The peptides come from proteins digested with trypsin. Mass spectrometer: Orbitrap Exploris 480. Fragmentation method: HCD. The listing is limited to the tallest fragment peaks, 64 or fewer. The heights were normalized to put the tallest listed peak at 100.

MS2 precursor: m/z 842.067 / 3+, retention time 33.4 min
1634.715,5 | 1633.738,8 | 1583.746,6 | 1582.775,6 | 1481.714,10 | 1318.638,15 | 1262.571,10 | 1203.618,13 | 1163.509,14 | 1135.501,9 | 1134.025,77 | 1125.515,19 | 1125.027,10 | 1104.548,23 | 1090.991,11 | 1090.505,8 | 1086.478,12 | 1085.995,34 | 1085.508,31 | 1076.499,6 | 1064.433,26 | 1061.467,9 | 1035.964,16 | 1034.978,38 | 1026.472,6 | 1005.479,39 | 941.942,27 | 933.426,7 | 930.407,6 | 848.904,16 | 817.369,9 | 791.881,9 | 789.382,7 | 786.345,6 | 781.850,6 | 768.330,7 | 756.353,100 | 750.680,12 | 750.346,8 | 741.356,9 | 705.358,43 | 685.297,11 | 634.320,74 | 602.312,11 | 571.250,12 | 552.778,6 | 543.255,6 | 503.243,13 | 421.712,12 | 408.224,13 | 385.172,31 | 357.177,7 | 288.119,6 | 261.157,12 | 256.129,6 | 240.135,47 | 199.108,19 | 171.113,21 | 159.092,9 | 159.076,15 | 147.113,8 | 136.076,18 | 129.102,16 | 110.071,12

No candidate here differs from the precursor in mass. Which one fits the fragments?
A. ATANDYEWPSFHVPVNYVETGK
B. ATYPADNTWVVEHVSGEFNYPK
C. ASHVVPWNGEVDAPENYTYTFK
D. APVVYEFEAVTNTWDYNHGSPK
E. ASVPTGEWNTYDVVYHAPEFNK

ASVPTGEWNTYDVVYHAPEFNK, candidate E.

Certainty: near certain
Ion assignments: 110.071 [Imm-H]; 129.102 [y1-H2O]; 136.076 [Imm-Y]; 147.113 [y1]; 159.076 [b2]; 159.092 [Imm-W]; 171.113 [internal-PT-CO]; 199.108 [internal-PT]; 240.135 [b3-H2O]; 256.129 [internal-PTG]; 261.157 [y2]; 288.119 [internal-TGE]; 385.172 [internal-PTGE]; 408.224 [y3]; 421.712 [y7^2]; 503.243 [y8^2]; 552.778 [y9^2]; 571.250 [internal-PTGEW]; 602.312 [y10^2]; 634.320 [y5]; 685.297 [internal-PTGEWN]; 705.358 [y6]; 741.356 [y12^2]; 756.353 [y19^3]; 791.881 [y13^2]; 848.904 [y14^2]; 933.426 [y15-NH3^2]; 941.942 [y15^2]; 1005.479 [y8]; 1034.978 [y17^2]; 1076.499 [y18-H2O^2]; 1085.508 [y18^2]; 1104.548 [y9]; 1125.027 [y19-H2O^2]; 1125.515 [y19-NH3^2]; 1134.025 [y19^2]; 1203.618 [y10]; 1318.638 [y11]; 1481.714 [y12]